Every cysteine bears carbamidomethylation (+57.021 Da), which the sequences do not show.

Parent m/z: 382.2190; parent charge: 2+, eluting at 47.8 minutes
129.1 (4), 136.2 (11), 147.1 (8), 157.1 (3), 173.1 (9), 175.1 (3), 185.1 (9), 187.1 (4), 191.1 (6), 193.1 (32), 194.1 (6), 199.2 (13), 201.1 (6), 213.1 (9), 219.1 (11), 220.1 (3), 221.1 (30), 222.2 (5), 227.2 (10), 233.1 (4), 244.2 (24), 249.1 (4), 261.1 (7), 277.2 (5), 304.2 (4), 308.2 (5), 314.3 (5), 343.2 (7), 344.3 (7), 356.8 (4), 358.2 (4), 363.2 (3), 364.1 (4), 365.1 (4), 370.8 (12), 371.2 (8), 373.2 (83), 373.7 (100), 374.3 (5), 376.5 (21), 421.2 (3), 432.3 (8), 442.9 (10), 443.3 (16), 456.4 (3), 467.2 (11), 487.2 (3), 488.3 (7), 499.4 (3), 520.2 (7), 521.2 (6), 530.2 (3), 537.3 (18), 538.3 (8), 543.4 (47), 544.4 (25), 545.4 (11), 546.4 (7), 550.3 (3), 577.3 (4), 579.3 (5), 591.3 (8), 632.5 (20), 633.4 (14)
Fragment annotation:
373.7 p-H2O++
543.4 y5+
193.1 a2+
221.1 b2+
244.2 y2+
136.2 imm. Y
227.2 y2-NH3+
147.1 y1+
343.2 y3+
520.2 b5+
308.2 b3+
129.1 y1-H2O+
456.4 y4+
421.2 b4+
Sequences that fit:
#1 GYSLVPK - 99%
PTMs: none
Monoisotopic mass: 762.4276 Da
Explained intensity: 39%
Cleavages seen: 5 of 6
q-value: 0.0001
Protein match: Aldehyde reductase (AB1Y20_022684, A0AB34JGK0)
Location: 674-680
Organism: Prymnesium parvum
Observed mass: 762.423 Da
Order taken from the database: G1-Y2

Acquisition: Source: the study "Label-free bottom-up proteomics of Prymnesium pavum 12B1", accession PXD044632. The sample under study is from Prymnesium parvum. Proteolytic enzyme: trypsin. Setup: Orbitrap Fusion, CID. MS2 resolution: low (0.5 m/z tolerance).